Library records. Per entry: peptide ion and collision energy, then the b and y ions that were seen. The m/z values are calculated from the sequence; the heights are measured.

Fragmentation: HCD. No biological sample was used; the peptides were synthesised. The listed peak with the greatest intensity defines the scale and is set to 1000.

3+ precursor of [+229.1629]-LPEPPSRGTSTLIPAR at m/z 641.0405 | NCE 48
<mz>172.108</mz><i>10</i> (y3++); <mz>175.119</mz><i>1000</i> (y1);
<mz>246.156</mz><i>40</i> (y2); <mz>343.209</mz><i>420</i> (y3);
<mz>343.254</mz><i>910</i> (b1); <mz>440.307</mz><i>50</i> (b2);
<mz>456.293</mz><i>60</i> (y4); <mz>569.350</mz><i>340</i> (b3);
<mz>626.348</mz><i>10</i> (b10++); <mz>628.359</mz><i>20</i> (y12++);
<mz>670.425</mz><i>30</i> (y6); <mz>676.886</mz><i>150</i> (y13++);
<mz>733.414</mz><i>10</i> (b12++); <mz>757.457</mz><i>50</i> (y7);
<mz>789.934</mz><i>10</i> (y15++); <mz>858.504</mz><i>20</i> (y8);
<mz>915.526</mz><i>70</i> (y9)

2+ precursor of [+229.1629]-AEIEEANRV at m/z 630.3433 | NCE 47
<mz>118.086</mz><i>10</i> (y1); <mz>274.187</mz><i>70</i> (y2);
<mz>301.207</mz><i>350</i> (b1); <mz>388.230</mz><i>70</i> (y3);
<mz>430.250</mz><i>1000</i> (b2); <mz>459.267</mz><i>230</i> (y4);
<mz>543.334</mz><i>500</i> (b3); <mz>571.804</mz><i>20</i> (b8++);
<mz>588.310</mz><i>150</i> (y5); <mz>672.377</mz><i>630</i> (b4);
<mz>717.353</mz><i>40</i> (y6); <mz>801.419</mz><i>360</i> (b5);
<mz>830.437</mz><i>70</i> (y7); <mz>872.456</mz><i>90</i> (b6);
<mz>959.479</mz><i>40</i> (y8)

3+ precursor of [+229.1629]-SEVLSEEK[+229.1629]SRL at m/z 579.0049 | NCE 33
<mz>132.102</mz><i>149</i> (y1); <mz>317.202</mz><i>192</i> (b1);
<mz>366.750</mz><i>830</i> (y4++); <mz>375.235</mz><i>128</i> (y3);
<mz>431.271</mz><i>979</i> (y5++); <mz>446.245</mz><i>660</i> (b2);
<mz>495.793</mz><i>85</i> (y6++); <mz>539.309</mz><i>234</i> (y7++);
<mz>545.313</mz><i>1000</i> (b3); <mz>595.851</mz><i>234</i> (y8++);
<mz>645.385</mz><i>724</i> (y9++); <mz>658.397</mz><i>553</i> (b4);
<mz>680.890</mz><i>681</i> (b8++); <mz>709.906</mz><i>447</i> (y10++);
<mz>724.406</mz><i>341</i> (b9++); <mz>745.429</mz><i>255</i> (b5);
<mz>802.456</mz><i>234</i> (b10++); <mz>874.472</mz><i>298</i> (b6);
<mz>1003.515</mz><i>149</i> (b7)

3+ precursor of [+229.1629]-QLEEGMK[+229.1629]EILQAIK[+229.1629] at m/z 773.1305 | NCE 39
<mz>358.229</mz><i>630</i> (b1); <mz>376.276</mz><i>1000</i> (y1);
<mz>471.313</mz><i>220</i> (b2); <mz>489.360</mz><i>410</i> (y2);
<mz>560.397</mz><i>550</i> (y3); <mz>600.355</mz><i>240</i> (b3);
<mz>637.863</mz><i>290</i> (b7++); <mz>688.456</mz><i>340</i> (y4);
<mz>700.966</mz><i>100</i> (y8++); <mz>702.384</mz><i>980</i> (b8++);
<mz>729.398</mz><i>260</i> (b4); <mz>758.926</mz><i>650</i> (b9++);
<mz>766.486</mz><i>60</i> (y9++); <mz>786.419</mz><i>80</i> (b5);
<mz>794.997</mz><i>310</i> (y10++); <mz>801.540</mz><i>380</i> (y5);
<mz>815.468</mz><i>430</i> (b10++); <mz>859.518</mz><i>180</i> (y11++);
<mz>879.497</mz><i>430</i> (b11++); <mz>915.016</mz><i>390</i> (b12++);
<mz>917.460</mz><i>80</i> (b6); <mz>924.039</mz><i>140</i> (y12++);
<mz>971.558</mz><i>180</i> (b13++); <mz>980.581</mz><i>270</i> (y13++);
<mz>1043.666</mz><i>100</i> (y7); <mz>1403.760</mz><i>20</i> (b8);
<mz>1516.844</mz><i>20</i> (b9)

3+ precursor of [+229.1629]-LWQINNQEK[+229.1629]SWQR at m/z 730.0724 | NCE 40
<mz>175.119</mz><i>1000</i> (y1); <mz>303.178</mz><i>80</i> (y2);
<mz>343.254</mz><i>790</i> (b1); <mz>467.277</mz><i>120</i> (y5++);
<mz>489.257</mz><i>90</i> (y3); <mz>529.334</mz><i>510</i> (b2);
<mz>576.289</mz><i>170</i> (y4); <mz>595.828</mz><i>40</i> (y7++);
<mz>652.849</mz><i>50</i> (y8++); <mz>657.392</mz><i>770</i> (b3);
<mz>709.871</mz><i>80</i> (y9++); <mz>766.413</mz><i>40</i> (y10++);
<mz>770.476</mz><i>250</i> (b4); <mz>806.964</mz><i>40</i> (b9++);
<mz>830.442</mz><i>80</i> (y11++); <mz>850.480</mz><i>50</i> (b10++);
<mz>884.519</mz><i>140</i> (b5); <mz>923.482</mz><i>170</i> (y12++);
<mz>933.547</mz><i>110</i> (y5); <mz>998.562</mz><i>90</i> (b6);
<mz>1007.549</mz><i>140</i> (b12++); <mz>1062.589</mz><i>90</i> (y6);
<mz>1126.621</mz><i>70</i> (b7); <mz>1190.648</mz><i>50</i> (y7);
<mz>1255.663</mz><i>70</i> (b8); <mz>1304.691</mz><i>300</i> (y8);
<mz>1418.734</mz><i>140</i> (y9); <mz>1531.818</mz><i>60</i> (y10)

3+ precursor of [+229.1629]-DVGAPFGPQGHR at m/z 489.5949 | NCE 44
<mz>175.119</mz><i>320</i> (y1); <mz>297.659</mz><i>40</i> (y5++);
<mz>312.178</mz><i>40</i> (y2); <mz>326.170</mz><i>10</i> (y6++);
<mz>345.197</mz><i>480</i> (b1); <mz>369.199</mz><i>160</i> (y3);
<mz>444.266</mz><i>250</i> (b2); <mz>497.258</mz><i>130</i> (y4);
<mz>501.287</mz><i>1000</i> (b3); <mz>572.324</mz><i>780</i> (b4);
<mz>594.311</mz><i>130</i> (y5); <mz>651.332</mz><i>210</i> (y6);
<mz>669.377</mz><i>20</i> (b5); <mz>798.401</mz><i>80</i> (y7);
<mz>895.453</mz><i>10</i> (y8)

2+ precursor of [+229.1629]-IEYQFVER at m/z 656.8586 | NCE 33
<mz>175.119</mz><i>1000</i> (y1); <mz>304.162</mz><i>50</i> (y2);
<mz>343.254</mz><i>430</i> (b1); <mz>403.230</mz><i>50</i> (y3);
<mz>472.297</mz><i>450</i> (b2); <mz>550.298</mz><i>100</i> (y4);
<mz>635.360</mz><i>270</i> (b3); <mz>678.357</mz><i>80</i> (y5);
<mz>763.419</mz><i>660</i> (b4); <mz>841.420</mz><i>380</i> (y6);
<mz>910.487</mz><i>620</i> (b5); <mz>970.463</mz><i>470</i> (y7);
<mz>1009.556</mz><i>270</i> (b6); <mz>1138.598</mz><i>460</i> (b7)

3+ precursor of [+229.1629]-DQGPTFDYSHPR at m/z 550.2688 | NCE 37
<mz>175.119</mz><i>130</i> (y1); <mz>205.119</mz><i>50</i> (y3++);
<mz>248.635</mz><i>30</i> (y4++); <mz>272.172</mz><i>330</i> (y2);
<mz>330.167</mz><i>50</i> (y5++); <mz>345.197</mz><i>160</i> (b1);
<mz>387.680</mz><i>20</i> (y6++); <mz>409.231</mz><i>130</i> (y3);
<mz>461.214</mz><i>30</i> (y7++); <mz>473.256</mz><i>260</i> (b2);
<mz>496.263</mz><i>330</i> (y4); <mz>530.277</mz><i>1000</i> (b3);
<mz>627.330</mz><i>30</i> (b4); <mz>659.326</mz><i>460</i> (y5);
<mz>728.378</mz><i>290</i> (b5); <mz>774.353</mz><i>470</i> (y6);
<mz>875.446</mz><i>30</i> (b6); <mz>921.421</mz><i>230</i> (y7);
<mz>990.473</mz><i>160</i> (b7); <mz>1022.469</mz><i>120</i> (y8);
<mz>1119.522</mz><i>10</i> (y9); <mz>1153.536</mz><i>10</i> (b8);
<mz>1240.568</mz><i>10</i> (b9)

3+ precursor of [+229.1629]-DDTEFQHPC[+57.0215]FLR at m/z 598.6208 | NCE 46
<mz>175.119</mz><i>400</i> (y1); <mz>288.203</mz><i>70</i> (y2);
<mz>345.197</mz><i>170</i> (b1); <mz>346.681</mz><i>20</i> (y5++);
<mz>435.271</mz><i>110</i> (y3); <mz>460.224</mz><i>670</i> (b2);
<mz>561.272</mz><i>430</i> (b3); <mz>595.302</mz><i>210</i> (y4);
<mz>690.314</mz><i>1000</i> (b4); <mz>692.355</mz><i>610</i> (y5);
<mz>829.414</mz><i>60</i> (y6); <mz>837.383</mz><i>200</i> (b5);
<mz>957.472</mz><i>10</i> (y7); <mz>965.441</mz><i>80</i> (b6)